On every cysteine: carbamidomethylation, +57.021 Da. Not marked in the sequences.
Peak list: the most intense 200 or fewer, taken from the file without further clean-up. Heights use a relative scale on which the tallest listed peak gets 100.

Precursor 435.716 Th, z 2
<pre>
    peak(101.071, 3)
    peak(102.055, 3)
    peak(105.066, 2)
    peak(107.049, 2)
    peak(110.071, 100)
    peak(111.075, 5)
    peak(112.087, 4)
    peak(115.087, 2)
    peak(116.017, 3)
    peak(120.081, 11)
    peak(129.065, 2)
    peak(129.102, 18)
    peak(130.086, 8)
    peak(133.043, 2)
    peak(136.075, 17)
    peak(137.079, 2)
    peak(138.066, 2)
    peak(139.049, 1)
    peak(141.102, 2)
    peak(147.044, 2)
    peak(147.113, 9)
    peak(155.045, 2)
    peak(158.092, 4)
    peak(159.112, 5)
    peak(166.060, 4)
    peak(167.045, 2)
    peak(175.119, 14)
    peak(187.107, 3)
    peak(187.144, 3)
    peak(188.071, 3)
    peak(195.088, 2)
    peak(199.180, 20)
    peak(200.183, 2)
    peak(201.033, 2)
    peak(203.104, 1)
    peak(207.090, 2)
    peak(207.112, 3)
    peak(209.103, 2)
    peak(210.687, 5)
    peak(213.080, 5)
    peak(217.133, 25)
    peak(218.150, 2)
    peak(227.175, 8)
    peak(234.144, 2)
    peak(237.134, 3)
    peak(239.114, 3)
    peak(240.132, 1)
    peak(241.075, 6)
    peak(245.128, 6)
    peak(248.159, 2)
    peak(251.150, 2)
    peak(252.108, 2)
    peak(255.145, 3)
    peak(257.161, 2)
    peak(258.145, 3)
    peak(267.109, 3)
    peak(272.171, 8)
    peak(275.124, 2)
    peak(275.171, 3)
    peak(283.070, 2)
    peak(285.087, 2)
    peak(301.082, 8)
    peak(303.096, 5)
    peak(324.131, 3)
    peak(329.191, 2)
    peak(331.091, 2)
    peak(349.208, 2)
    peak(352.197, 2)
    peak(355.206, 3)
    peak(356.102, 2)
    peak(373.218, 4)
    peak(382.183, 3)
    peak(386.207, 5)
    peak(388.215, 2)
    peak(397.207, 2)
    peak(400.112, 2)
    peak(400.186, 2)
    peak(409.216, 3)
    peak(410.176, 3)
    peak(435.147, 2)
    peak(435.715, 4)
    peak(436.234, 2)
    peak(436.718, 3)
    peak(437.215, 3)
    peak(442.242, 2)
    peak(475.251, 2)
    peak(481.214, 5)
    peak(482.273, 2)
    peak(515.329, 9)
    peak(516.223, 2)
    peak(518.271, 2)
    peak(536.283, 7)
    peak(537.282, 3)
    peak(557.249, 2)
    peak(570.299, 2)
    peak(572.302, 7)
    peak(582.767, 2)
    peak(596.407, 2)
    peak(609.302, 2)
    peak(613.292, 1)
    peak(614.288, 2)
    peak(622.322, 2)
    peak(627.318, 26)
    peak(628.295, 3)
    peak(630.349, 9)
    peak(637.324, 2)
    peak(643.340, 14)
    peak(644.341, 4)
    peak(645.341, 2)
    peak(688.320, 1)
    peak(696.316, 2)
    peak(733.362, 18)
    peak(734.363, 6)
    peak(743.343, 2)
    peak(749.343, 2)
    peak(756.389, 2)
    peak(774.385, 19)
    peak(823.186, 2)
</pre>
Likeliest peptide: unidentified
Measured neutral mass: 869.417 Da

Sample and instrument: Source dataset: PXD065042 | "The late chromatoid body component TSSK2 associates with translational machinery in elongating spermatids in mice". Source species: Mus musculus. Recorded for this sample: strain: C57BL/6; material: testis lysate; treatment: anti-TSSK2 immunoprecipitation; extract: co-immunoprecipitation on Protein G beads. The digestion used trypsin. MS instrument: Q Exactive HF | fragmentation: HCD.